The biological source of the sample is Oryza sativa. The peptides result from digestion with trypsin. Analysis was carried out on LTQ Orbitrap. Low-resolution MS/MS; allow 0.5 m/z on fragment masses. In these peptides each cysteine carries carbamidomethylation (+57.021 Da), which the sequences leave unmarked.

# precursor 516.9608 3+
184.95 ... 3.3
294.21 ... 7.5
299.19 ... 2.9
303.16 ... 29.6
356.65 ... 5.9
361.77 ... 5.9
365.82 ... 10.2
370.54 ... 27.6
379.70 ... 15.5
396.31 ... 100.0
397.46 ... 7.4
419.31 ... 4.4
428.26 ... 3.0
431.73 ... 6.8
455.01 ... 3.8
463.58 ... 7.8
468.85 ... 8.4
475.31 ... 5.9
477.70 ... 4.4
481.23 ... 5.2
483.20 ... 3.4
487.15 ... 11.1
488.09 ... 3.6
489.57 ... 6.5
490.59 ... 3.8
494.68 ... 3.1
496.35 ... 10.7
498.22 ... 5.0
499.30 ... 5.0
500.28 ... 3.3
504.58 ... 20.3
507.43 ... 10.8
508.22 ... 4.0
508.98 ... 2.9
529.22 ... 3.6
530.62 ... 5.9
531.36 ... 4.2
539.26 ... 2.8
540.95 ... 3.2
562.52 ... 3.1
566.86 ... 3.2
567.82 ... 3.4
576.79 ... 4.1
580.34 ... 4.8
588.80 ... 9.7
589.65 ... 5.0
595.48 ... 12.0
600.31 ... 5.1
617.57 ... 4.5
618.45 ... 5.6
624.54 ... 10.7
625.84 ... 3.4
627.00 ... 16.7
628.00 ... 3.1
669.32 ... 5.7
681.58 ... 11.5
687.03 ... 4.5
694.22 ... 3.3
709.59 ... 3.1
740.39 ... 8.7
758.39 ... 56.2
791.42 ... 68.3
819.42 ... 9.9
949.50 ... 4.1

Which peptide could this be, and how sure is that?
AKETVASAPVVVYSK
Chance of being right: 0.99

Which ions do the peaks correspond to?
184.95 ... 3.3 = unknown
294.21 ... 7.5 = unknown
299.19 ... 2.9 = unknown
303.16 ... 29.6 = unknown
356.65 ... 5.9 = unknown
361.77 ... 5.9 = unknown
365.82 ... 10.2 = unknown
370.54 ... 27.6 = unknown
379.70 ... 15.5 = b8++
396.31 ... 100.0 = y7++
397.46 ... 7.4 = unknown
419.31 ... 4.4 = unknown
428.26 ... 3.0 = b9++
431.73 ... 6.8 = unknown
455.01 ... 3.8 = unknown
463.58 ... 7.8 = unknown
468.85 ... 8.4 = b10-H2O++
475.31 ... 5.9 = y9++
477.70 ... 4.4 = unknown
481.23 ... 5.2 = unknown
483.20 ... 3.4 = unknown
487.15 ... 11.1 = unknown
488.09 ... 3.6 = unknown
489.57 ... 6.5 = unknown
490.59 ... 3.8 = unknown
494.68 ... 3.1 = unknown
496.35 ... 10.7 = y4+
498.22 ... 5.0 = unknown
499.30 ... 5.0 = unknown
500.28 ... 3.3 = unknown
504.58 ... 20.3 = unknown
507.43 ... 10.8 = unknown
508.22 ... 4.0 = unknown
508.98 ... 2.9 = unknown
529.22 ... 3.6 = b5+
530.62 ... 5.9 = unknown
531.36 ... 4.2 = unknown
539.26 ... 2.8 = unknown
540.95 ... 3.2 = unknown
562.52 ... 3.1 = unknown
566.86 ... 3.2 = unknown
567.82 ... 3.4 = unknown
576.79 ... 4.1 = unknown
580.34 ... 4.8 = unknown
588.80 ... 9.7 = unknown
589.65 ... 5.0 = unknown
595.48 ... 12.0 = y5+
600.31 ... 5.1 = b6+
617.57 ... 4.5 = unknown
618.45 ... 5.6 = unknown
624.54 ... 10.7 = unknown
625.84 ... 3.4 = unknown
627.00 ... 16.7 = unknown
628.00 ... 3.1 = unknown
669.32 ... 5.7 = unknown
681.58 ... 11.5 = unknown
687.03 ... 4.5 = unknown
694.22 ... 3.3 = unknown
709.59 ... 3.1 = unknown
740.39 ... 8.7 = b8-H2O+
758.39 ... 56.2 = b8+
791.42 ... 68.3 = y7+
819.42 ... 9.9 = unknown
949.50 ... 4.1 = y9+

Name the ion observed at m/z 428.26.
What appears at m/z 428.26 is b9++, namely the first 9 residues (AKETVASAP), charge 2+.

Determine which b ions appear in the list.
b5, b6, b8 and b9.